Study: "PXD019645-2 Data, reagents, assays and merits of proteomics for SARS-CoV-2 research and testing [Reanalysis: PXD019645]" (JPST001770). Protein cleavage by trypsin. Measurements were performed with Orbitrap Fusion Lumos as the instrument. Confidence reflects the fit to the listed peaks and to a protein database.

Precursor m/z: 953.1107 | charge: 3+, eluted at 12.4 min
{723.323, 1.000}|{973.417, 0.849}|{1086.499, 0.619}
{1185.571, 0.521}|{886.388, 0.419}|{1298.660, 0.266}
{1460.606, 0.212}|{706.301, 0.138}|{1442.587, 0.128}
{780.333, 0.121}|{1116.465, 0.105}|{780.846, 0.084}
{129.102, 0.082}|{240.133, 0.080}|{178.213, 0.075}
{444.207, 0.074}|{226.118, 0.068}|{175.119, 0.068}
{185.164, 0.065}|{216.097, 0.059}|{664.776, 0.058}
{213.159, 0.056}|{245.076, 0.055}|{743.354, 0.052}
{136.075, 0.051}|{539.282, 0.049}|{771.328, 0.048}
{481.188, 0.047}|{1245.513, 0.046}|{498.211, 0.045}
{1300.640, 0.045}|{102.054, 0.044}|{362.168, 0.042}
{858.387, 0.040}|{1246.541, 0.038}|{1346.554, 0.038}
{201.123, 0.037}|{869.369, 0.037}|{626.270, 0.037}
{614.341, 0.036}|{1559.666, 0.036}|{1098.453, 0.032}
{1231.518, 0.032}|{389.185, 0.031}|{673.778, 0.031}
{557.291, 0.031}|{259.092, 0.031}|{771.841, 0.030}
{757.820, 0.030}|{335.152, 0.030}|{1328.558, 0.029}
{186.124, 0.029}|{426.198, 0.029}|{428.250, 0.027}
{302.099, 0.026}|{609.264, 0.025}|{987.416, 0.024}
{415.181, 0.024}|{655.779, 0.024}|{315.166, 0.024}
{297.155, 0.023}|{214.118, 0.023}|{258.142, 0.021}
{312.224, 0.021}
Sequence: EKADLGEDEEETNVIVLSYPQYC[+57.0215]R
Estimated confidence: almost certain
Modifications: carbamidomethylation on C23 | Precursor error: -0.7 ppm | Share of listed intensity explained: 91% | Bonds covered: 20 of 23 | Order taken from the database: E1-K2, A3-D4, G6-E7
Fragment matches:
102.054  a1
136.075  immonium Y
175.119  y1
185.164  int(VI-CO)
186.124  int(NV-CO)
201.123  int(LS)
213.159  int(VI)
214.118  int(NV)
216.097  int(TN)
226.118  int(PQ)
240.133  b2-H2O
245.076  int(ED)
258.142  b2
259.092  int(EE)
302.099  int(GED)
315.166  int(KAD)
335.152  y2
362.168  y5^2+
415.181  int(DLGE)
426.198  b4-H2O
428.250  int(KADL)
444.207  b4
481.188  y3-NH3
498.211  y3
539.282  b5-H2O
557.291  b5
626.270  y4
664.776  b12-H2O^2+
673.778  b12^2+
706.301  y5-NH3
723.323  y5
743.354  b7
771.328  b14-H2O^2+
780.333  b14^2+
858.387  b8
869.369  y6-NH3
886.388  y6
973.417  y7
987.416  b9
1086.499  y8
1098.453  b10-H2O
1116.465  b10
1185.571  y9
1245.513  b11
1298.660  y10
1328.558  b12-H2O
1346.554  b12
1442.587  b13-H2O
1460.606  b13
1559.666  b14